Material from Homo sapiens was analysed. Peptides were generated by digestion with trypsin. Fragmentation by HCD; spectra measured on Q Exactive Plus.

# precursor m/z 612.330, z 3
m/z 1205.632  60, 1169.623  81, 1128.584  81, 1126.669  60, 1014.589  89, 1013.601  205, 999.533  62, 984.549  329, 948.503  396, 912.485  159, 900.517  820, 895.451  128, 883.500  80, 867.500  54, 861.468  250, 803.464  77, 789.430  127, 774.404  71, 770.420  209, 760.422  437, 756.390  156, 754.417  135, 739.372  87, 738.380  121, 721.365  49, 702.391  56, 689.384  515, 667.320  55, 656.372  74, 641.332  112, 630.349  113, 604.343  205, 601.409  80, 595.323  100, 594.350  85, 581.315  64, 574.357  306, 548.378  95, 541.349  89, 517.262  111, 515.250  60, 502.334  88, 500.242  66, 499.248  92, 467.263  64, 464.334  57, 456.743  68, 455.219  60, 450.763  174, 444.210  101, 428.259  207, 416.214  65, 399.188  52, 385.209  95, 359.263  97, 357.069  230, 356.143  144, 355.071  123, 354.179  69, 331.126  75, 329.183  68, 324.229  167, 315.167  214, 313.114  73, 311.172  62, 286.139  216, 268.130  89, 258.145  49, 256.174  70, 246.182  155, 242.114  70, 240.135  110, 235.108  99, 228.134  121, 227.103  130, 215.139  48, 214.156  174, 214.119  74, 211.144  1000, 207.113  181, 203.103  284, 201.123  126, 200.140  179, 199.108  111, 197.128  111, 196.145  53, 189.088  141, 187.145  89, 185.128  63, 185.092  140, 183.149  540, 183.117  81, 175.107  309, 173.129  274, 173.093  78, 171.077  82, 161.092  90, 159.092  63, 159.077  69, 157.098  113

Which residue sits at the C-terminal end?
K (lysine).

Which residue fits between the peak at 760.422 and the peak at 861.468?
The residue mass of threonine (T) is 101.048, which matches the gap of 101.046.

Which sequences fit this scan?
TTTVNIGSISTADGSALVK
Posterior probability: 0.99

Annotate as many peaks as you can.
{"y7": 689.384, "y8": 760.422, "y10": 948.503, "a2": 175.107, "y6": 574.357, "b2": 203.103, "y9": 861.468, "b3-H2O": 286.139, "internal-TVN": 315.167, "b8-H2O": 756.390, "y2": 246.182, "b2-H2O": 185.092, "b6": 630.349, "b5": 517.262, "internal-IGS-H2O": 240.135, "y3": 359.263, "b4-H2O": 385.209, "b5-H2O": 499.248, "b12-H2O": 1128.584, "internal-ADGS": 331.126, "b8": 774.404, "internal-GSAL": 329.183, "internal-TTVN": 416.214, "y13": 1205.632, "internal-IGS": 258.145}

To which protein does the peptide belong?
Exosome complex component RRP43 (EXOSC8, Q96B26), residues 34 to 52.

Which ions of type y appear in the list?
y2, y3, y6, y7, y8, y9, y10 and y13.

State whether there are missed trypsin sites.
There are none.